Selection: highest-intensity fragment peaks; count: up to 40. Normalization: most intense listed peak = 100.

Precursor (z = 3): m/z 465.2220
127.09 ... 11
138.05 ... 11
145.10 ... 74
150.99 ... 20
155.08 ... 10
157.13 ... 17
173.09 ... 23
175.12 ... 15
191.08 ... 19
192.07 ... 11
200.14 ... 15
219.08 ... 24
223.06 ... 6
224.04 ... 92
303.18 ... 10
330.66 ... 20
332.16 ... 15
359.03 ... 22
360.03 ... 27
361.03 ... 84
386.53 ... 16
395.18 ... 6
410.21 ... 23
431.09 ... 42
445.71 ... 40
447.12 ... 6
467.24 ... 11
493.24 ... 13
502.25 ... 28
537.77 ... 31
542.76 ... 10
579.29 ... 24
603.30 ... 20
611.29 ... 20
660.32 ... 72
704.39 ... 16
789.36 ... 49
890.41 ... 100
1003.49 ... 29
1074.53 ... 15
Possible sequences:
#1 TAM[+15.9949]ALTEGHYQR (prob. 99%)
PTMs: oxidation on M3
Chemical formula: C58H92N18O20S
Mass error: -1.0 ppm
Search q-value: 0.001
Order taken from the database: T1-A2, H9-Y10
Fragment annotation:
a2+: 145.10
b2-H2O+: 155.08
b2+: 173.09
y1+: 175.12
int. AM[+15.9949]-CO: 191.08
int. AM[+15.9949]: 219.08
y2+: 303.18
y5++: 330.66
int. M[+15.9949]AL: 332.16
y6++: 395.18
y7++: 445.71
y8-H2O++: 493.24
y8++: 502.25
y9++: 537.77
y10-CH4SO++: 579.29
y4+: 603.30
y10++: 611.29
y5+: 660.32
y6+: 789.36
y7+: 890.41
y8+: 1003.49
y9+: 1074.53

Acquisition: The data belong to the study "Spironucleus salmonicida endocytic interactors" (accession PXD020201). The sample analysed here came from Spironucleus salmonicida. Conditions of this sample: extract: native anti-HA co-immunoprecipitation eluate. Proteins were cut into peptides with trypsin. Mass spectrometer used: Orbitrap Fusion Lumos.